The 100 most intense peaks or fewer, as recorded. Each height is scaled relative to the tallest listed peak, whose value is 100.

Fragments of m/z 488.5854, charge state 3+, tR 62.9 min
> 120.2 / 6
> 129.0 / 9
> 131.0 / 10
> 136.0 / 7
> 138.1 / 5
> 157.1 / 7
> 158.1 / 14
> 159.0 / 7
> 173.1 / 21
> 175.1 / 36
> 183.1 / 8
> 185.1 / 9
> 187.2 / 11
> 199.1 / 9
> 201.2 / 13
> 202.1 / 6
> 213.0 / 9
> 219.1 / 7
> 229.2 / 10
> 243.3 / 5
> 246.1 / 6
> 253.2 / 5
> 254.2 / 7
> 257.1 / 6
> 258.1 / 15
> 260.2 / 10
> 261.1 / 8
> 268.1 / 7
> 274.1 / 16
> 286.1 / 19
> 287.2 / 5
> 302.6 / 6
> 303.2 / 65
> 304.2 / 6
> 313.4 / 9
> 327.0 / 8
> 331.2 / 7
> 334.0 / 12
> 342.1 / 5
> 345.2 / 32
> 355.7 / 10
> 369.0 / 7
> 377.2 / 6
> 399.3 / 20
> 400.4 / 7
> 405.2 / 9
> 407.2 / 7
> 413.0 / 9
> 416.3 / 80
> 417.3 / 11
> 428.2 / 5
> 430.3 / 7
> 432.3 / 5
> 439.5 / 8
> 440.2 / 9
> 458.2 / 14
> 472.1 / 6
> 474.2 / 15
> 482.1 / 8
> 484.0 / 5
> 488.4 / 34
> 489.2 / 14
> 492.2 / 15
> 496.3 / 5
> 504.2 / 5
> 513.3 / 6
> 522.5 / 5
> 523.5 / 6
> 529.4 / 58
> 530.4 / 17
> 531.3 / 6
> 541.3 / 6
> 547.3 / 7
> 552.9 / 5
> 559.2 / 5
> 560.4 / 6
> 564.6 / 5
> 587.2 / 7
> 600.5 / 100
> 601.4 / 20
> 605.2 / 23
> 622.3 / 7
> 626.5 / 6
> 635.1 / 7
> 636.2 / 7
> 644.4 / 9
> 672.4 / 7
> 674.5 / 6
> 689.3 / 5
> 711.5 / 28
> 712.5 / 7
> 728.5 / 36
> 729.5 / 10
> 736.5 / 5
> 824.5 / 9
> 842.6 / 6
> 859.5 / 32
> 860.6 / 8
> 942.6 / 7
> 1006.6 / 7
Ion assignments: y1 (175.1) | y3 (303.2) | y4 (416.3) | y5 (529.4) | y6 (600.5) | y7 (728.5) | y8 (859.5) | y9 (1006.6) | b2 (201.2) | b5 (458.2) | b6 (605.2) | b7 (736.5) | y1-H2O (157.1) | y1-NH3 (158.1) | y2-NH3 (229.2) | y4-NH3 (399.3) | b5-H2O (440.2) | a2 (173.1) | y4-NH3 13C (400.4) | y4 13C (417.3) | y5 13C (530.4) | y6 13C (601.4) | y7 13C (729.5) | y8 13C (860.6)
Interpretation: ISADAM(+15.99)MQALLGAR
Assignment confidence: 0.99
Modified residues: oxidation on M6
Molecular formula: C60H106N18O20S2
Intensity explained: 49%
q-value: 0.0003
Stretches of unproven order: I1-S2, A3-A5, G12-A13

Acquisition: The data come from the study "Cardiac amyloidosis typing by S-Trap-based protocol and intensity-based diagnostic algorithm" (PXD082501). Sampled organism(s): Homo sapiens. Conditions of this sample: material: endomyocardial biopsy, amyloid-rich microdissected area; clinical group: cardiac amyloidosis; extract: S-Trap tryptic digest. Protein cleavage by trypsin. Acquisition details: instrument Orbitrap Fusion, fragmentation HCD. Fragment tolerance: 0.5 m/z.